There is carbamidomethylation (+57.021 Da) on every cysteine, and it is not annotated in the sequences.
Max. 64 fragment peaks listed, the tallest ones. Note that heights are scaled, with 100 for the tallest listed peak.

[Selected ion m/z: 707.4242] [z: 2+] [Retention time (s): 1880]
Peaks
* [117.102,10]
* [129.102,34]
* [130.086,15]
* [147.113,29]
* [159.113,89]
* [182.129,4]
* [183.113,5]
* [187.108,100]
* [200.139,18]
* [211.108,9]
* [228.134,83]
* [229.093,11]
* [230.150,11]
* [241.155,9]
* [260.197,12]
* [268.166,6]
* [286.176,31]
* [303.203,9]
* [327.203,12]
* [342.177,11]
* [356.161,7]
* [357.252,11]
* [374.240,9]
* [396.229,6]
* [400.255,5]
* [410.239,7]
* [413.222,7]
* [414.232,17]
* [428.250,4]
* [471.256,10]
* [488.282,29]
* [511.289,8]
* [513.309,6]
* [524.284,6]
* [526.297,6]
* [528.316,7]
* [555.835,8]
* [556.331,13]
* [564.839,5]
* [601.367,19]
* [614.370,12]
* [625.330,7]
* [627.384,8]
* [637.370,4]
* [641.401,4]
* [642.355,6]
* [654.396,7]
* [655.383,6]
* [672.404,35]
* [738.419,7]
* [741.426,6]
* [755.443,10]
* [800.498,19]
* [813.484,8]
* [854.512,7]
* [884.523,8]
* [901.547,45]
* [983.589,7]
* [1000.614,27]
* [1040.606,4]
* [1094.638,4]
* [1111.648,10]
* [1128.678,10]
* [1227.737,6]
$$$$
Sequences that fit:
* SVVQVTKAINNIK [99%]
Monoisotopic mass: 1412.8351 Da
Measured neutral mass: 1412.834 Da
Order taken from the database: S1-V2
Explained peaks: 129.10 (y1-H2O) | 130.09 (y1-NH3) | 147.11 (y1) | 159.11 (a2) | 187.11 (b2) | 200.14 (internal KA) | 228.13 (internal VQ) | 229.09 (internal NN) | 230.15 (internal TK) | 260.20 (y2) | 268.17 (b3-H2O) | 286.18 (b3) | 327.20 (internal VVQ) | 342.18 (internal INN) | 374.24 (y3) | 396.23 (b4-H2O) | 400.26 (internal VTKA) | 414.23 (b4) | 428.25 (internal VQVT) | 471.26 (y4-NH3) | 488.28 (y4) | 555.84 (y10-H2O++) | 556.33 (y10-NH3++) | 564.84 (y10++) | 601.37 (y5) | 614.37 (y11++) | 655.38 (y6-NH3) | 672.40 (y6) | 800.50 (y7) | 813.48 (b8) | 884.52 (y8-NH3) | 901.55 (y8) | 983.59 (y9-NH3) | 1000.61 (y9) | 1040.61 (b10) | 1111.65 (y10-NH3) | 1128.68 (y10) | 1227.74 (y11)

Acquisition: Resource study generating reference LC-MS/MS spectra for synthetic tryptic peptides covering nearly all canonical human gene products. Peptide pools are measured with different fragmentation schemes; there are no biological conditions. Sample details: run type: standard. These are HCD spectra. Source: synthetic peptides.